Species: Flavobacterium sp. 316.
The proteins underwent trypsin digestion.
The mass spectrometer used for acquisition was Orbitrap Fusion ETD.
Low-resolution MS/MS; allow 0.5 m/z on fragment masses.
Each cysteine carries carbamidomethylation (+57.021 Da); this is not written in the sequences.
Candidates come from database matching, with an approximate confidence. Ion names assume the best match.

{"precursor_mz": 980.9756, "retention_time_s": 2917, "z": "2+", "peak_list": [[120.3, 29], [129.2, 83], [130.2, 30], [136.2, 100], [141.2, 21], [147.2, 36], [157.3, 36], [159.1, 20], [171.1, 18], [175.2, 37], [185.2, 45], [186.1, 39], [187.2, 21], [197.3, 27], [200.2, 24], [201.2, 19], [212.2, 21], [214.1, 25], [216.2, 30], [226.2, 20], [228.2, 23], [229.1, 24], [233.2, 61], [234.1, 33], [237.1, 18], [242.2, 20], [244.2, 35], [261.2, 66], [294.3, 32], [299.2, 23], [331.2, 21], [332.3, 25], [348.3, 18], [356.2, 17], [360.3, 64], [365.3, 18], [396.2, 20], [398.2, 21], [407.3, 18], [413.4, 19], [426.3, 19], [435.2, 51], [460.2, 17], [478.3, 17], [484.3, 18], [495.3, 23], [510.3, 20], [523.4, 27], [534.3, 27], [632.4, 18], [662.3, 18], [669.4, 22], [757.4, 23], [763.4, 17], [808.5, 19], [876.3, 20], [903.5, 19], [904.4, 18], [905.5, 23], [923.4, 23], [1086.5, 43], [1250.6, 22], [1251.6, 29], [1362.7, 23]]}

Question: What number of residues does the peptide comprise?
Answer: Number of residues: 16.

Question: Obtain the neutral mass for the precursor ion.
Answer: From (m/z − 1.00728) × 2 we get 1959.937 Da.

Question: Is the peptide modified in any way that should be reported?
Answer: No reportable modification.

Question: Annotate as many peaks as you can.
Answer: 147.2 (y1), 510.3 (y4), 185.2 (b2), 299.2 (b3), 413.4 (b4), 1086.5 (b9), 129.2 (y1-H2O), 216.2 (y2-H2O), 396.2 (b4-NH3), 157.3 (a2), 120.3 (immonium F), 136.2 (immonium Y)

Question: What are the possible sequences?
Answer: ALNNYTFDFDHIYLSK - near certain